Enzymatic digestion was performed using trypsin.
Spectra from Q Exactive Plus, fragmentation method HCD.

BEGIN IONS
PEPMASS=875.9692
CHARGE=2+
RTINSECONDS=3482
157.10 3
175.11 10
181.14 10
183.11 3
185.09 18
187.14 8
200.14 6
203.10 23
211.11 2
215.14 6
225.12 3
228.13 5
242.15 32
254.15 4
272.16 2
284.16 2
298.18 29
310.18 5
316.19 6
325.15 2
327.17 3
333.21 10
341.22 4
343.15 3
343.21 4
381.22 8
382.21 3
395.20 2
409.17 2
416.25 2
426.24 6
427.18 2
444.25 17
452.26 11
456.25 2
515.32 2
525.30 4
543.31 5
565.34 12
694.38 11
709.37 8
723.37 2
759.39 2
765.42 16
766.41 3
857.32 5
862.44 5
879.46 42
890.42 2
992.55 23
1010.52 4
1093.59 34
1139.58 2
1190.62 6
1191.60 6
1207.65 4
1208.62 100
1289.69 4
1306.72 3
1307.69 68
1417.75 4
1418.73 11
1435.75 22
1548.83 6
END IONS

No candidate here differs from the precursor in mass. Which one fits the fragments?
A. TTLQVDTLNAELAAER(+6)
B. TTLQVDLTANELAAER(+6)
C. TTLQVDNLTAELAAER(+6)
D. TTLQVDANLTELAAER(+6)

The answer is A.

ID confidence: 99%
Fragment assignments: a2+ = 175.11, y1+ = 181.14, b2-H2O+ = 185.09, int. TL-CO = 187.14, int. QV-CO = 200.14, b2+ = 203.10, int. TL = 215.14, int. QV = 228.13, int. LQ = 242.15, b3-H2O+ = 298.18, y2+ = 310.18, b3+ = 316.19, int. LQV = 341.22, y3+ = 381.22, a4+ = 416.25, b4+ = 444.25, y4+ = 452.26, int. LQVD = 456.25, a5+ = 515.32, b5-H2O+ = 525.30, b5+ = 543.31, y5+ = 565.34, y6+ = 694.38, y13-H2O++ = 709.37, b7+ = 759.39, y7+ = 765.42, y14-NH3++ = 766.41, y8-NH3+ = 862.44, y8+ = 879.46, y9+ = 992.55, y10+ = 1093.59, y11-H2O+ = 1190.62, y11-NH3+ = 1191.60, y11+ = 1208.62, y12-H2O+ = 1289.69, y12+ = 1307.69, y13-NH3+ = 1418.73, y13+ = 1435.75, y14+ = 1548.83